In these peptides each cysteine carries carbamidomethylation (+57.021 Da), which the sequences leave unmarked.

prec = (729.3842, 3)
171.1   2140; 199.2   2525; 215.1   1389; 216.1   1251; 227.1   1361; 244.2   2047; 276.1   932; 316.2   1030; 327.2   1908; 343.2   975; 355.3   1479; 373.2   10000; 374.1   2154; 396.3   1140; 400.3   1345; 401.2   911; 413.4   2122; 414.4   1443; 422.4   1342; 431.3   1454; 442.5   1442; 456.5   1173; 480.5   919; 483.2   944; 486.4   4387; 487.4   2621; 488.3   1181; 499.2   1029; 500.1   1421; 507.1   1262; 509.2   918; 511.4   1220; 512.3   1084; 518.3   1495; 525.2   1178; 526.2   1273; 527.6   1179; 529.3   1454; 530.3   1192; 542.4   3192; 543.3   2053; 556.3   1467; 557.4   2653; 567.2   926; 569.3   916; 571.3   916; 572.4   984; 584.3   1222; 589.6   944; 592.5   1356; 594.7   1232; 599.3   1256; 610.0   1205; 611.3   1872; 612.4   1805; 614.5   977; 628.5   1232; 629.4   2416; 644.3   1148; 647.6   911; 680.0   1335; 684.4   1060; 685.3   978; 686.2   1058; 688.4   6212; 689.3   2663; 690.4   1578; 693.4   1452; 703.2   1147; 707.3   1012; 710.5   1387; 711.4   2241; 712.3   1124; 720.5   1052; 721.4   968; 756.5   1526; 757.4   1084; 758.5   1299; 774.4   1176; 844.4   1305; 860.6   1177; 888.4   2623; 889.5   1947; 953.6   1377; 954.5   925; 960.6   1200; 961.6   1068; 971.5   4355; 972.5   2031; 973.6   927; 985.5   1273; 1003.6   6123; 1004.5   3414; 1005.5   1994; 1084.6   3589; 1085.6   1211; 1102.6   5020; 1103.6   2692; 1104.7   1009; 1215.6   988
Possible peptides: {"VVQSQSVDQIVDSIMALPEK": "firm, 99%"}
Modifications: none; Elemental formula: C94H160N24O33S; Error: +0.3 ppm; Intensity explained: 44%; Bond coverage: 13 of 19; Observed mass: 2185.131 Da; Order taken from the database: S4-Q5, V7-Q9, D12-S13, E19-K20
Explained peaks:
199.2  b2
276.1  y2
327.2  b3
373.2  y3
374.1  y3 13C
396.3  b4-H2O
486.4  y4
542.4  b5
557.4  y5
592.5  b11++
629.4  b6
688.4  y6
689.3  y6 13C
693.4  b13++
711.4  b7-NH3
712.3  b7-NH3 13C
971.5  b9
972.5  b9 13C
985.5  y9-H2O or y18-H2O++
1003.6  y9
1004.5  y9 13C
1084.6  b10
1085.6  b10 13C
1102.6  y10
1103.6  y10 13C

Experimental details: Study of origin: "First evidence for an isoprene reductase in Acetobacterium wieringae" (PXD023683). Experimental condition: organism: enrichment culture (Acetobacterium wieringae and Comamonas sp.); material: cells; medium: H2/bicarbonate minimal medium; treatment: isoprene; time: 10 days. Cleavage enzyme: trypsin. Instrument used: Orbitrap Fusion Lumos. Fragmentation used: HCD. Fragment masses are of low resolution, good to about 0.5 m/z.